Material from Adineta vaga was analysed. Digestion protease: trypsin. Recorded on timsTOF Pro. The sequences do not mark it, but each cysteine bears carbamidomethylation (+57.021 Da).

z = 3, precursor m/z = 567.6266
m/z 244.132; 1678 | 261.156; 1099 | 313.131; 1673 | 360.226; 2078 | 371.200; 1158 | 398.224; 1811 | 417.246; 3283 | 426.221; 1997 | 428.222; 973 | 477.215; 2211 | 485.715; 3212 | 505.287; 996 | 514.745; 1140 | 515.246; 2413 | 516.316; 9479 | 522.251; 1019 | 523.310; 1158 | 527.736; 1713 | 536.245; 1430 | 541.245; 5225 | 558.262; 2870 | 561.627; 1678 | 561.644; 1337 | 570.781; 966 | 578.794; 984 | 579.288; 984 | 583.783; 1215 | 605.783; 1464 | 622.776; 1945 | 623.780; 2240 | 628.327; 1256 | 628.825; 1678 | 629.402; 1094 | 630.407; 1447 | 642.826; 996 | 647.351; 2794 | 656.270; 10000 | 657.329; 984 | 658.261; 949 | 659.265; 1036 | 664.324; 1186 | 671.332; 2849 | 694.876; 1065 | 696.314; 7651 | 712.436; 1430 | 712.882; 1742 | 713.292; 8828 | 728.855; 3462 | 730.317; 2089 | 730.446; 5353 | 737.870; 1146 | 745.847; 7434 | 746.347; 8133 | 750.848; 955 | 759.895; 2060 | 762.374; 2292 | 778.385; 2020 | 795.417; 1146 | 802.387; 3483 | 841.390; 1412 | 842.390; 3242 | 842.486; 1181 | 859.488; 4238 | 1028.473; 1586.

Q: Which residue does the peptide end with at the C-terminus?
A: Residue: lysine (K).

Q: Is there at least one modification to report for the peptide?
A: Modified: yes (cyclisation to pyroglutamate on the N-terminus).

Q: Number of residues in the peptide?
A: It has 16 residues.

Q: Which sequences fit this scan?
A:
1) (pyro)-QAMIDDGKETIVGVNK: 99%

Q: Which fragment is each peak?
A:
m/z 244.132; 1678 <y2-NH3+> | 261.156; 1099 <y2+> | 313.131; 1673 <n/a> | 360.226; 2078 <y3+> | 371.200; 1158 <n/a> | 398.224; 1811 <n/a> | 417.246; 3283 <y4+> | 426.221; 1997 <n/a> | 428.222; 973 <n/a> | 477.215; 2211 <b9-H2O++> | 485.715; 3212 <n/a> | 505.287; 996 <n/a> | 514.745; 1140 <n/a> | 515.246; 2413 <n/a> | 516.316; 9479 <y5+> | 522.251; 1019 <n/a> | 523.310; 1158 <n/a> | 527.736; 1713 <b10-H2O++> | 536.245; 1430 <n/a> | 541.245; 5225 <n/a> | 558.262; 2870 <n/a> | 561.627; 1678 <parent-H2O+++> | 561.644; 1337 <n/a> | 570.781; 966 <n/a> | 578.794; 984 <n/a> | 579.288; 984 <n/a> | 583.783; 1215 <n/a> | 605.783; 1464 <n/a> | 622.776; 1945 <n/a> | 623.780; 2240 <n/a> | 628.327; 1256 <n/a> | 628.825; 1678 <y12-H2O++> | 629.402; 1094 <y6+> | 630.407; 1447 <n/a> | 642.826; 996 <n/a> | 647.351; 2794 <n/a> | 656.270; 10000 <n/a> | 657.329; 984 <n/a> | 658.261; 949 <n/a> | 659.265; 1036 <n/a> | 664.324; 1186 <n/a> | 671.332; 2849 <b13++> | 694.876; 1065 <n/a> | 696.314; 7651 <n/a> | 712.436; 1430 <y7-H2O+> | 712.882; 1742 <n/a> | 713.292; 8828 <n/a> | 728.855; 3462 <n/a> | 730.317; 2089 <n/a> | 730.446; 5353 <y7+> | 737.870; 1146 <n/a> | 745.847; 7434 <n/a> | 746.347; 8133 <n/a> | 750.848; 955 <n/a> | 759.895; 2060 <y14++> | 762.374; 2292 <n/a> | 778.385; 2020 <n/a> | 795.417; 1146 <y15++> | 802.387; 3483 <n/a> | 841.390; 1412 <n/a> | 842.390; 3242 <n/a> | 842.486; 1181 <n/a> | 859.488; 4238 <y8+> | 1028.473; 1586 <n/a>.